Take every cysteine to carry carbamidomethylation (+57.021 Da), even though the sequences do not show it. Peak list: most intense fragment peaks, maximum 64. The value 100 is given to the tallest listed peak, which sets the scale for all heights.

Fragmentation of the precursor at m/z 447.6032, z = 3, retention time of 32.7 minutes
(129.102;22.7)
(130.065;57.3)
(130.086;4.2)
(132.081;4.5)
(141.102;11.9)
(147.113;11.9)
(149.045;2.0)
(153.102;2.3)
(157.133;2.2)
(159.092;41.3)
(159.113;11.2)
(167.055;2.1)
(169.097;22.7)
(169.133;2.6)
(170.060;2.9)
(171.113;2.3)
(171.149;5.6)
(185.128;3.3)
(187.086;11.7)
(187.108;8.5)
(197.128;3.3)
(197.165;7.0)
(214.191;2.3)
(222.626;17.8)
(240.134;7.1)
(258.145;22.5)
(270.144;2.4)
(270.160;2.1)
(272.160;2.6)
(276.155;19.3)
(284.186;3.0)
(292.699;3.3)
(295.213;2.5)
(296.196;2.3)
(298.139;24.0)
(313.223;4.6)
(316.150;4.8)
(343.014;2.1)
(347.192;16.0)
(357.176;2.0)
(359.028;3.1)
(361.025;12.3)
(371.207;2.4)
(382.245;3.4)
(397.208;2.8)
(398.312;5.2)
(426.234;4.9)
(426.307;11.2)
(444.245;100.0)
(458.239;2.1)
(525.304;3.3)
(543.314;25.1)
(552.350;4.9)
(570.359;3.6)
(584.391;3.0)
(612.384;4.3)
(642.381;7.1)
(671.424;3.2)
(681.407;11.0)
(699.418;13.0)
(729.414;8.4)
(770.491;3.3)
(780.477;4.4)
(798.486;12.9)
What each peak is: 129.102 -> y1-H2O; 130.086 -> y1-NH3; 141.102 -> internal-PA-CO; 147.113 -> y1; 157.133 -> internal-LA-CO; 159.092 -> imm W; 159.113 -> internal-SV-CO; 169.097 -> internal-PA; 169.133 -> internal-VP-CO; 185.128 -> internal-LA; 187.108 -> internal-SV; 197.128 -> internal-VP; 214.191 -> a2; 222.626 -> y4²⁺; 258.145 -> y2-H2O; 272.160 -> y5²⁺; 276.155 -> y2; 295.213 -> b3-H2O; 296.196 -> b3-NH3; 298.139 -> internal-PAE; 313.223 -> b3; 347.192 -> y3; 371.207 -> internal-ALW; 397.208 -> internal-VPAE; 398.312 -> a4; 426.234 -> y4-H2O; 426.307 -> b4; 444.245 -> y4; 458.239 -> internal-ALWS; 525.304 -> y5-H2O; 543.314 -> y5; 584.391 -> a5; 612.384 -> b5; 642.381 -> y6; 671.424 -> a6; 681.407 -> b6-H2O; 699.418 -> b6; 729.414 -> y7; 770.491 -> a7; 780.477 -> b7-H2O; 798.486 -> b7
Peptide candidates:
1. KLALWSVVPAEK (very high)
Formula: C64H105N15O16
Bond coverage: 9 of 11
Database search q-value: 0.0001

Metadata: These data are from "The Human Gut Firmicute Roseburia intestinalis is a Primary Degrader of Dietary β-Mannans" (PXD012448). The sample is from Roseburia intestinalis L1-82. Sample details: strain: L1-82; genome: PRJNA30005; medium: YCFA with 0.5% glucose; time: mid-exponential phase. Cleaved with trypsin. These are HCD spectra acquired on Q Exactive.